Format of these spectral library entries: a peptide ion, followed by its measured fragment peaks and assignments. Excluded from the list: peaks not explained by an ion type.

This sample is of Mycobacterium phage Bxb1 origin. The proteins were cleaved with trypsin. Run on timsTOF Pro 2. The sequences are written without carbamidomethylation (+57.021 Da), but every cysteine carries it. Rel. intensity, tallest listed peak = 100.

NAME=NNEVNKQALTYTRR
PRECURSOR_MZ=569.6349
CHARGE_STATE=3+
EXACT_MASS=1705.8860
229.092 : 18 <b2>
341.106 : 6 <b3-NH3>
348.691 : 11 <y5²⁺>
440.749 : 8 <y7²⁺>
493.604 : 13 <y12³⁺>
504.781 : 18 <y8²⁺>
531.619 : 42 <y13³⁺>
563.958 : 95 <precursor-NH3³⁺>
617.333 : 7 <y10-NH3²⁺>
625.849 : 59 <y10²⁺>
666.371 : 8 <y11-H2O²⁺>
675.382 : 81 <y11²⁺>
730.897 : 10 <y12-H2O²⁺>
731.391 : 18 <y12-NH3²⁺>
739.905 : 100 <y12²⁺>
766.897 : 6 <b13²⁺>
788.408 : 11 <y13-NH3²⁺>
788.911 : 13 <y13-NH3²⁺ iso1>
796.924 : 23 <y13²⁺>
797.424 : 32 <y13²⁺ iso1>
Chance of being right: 99%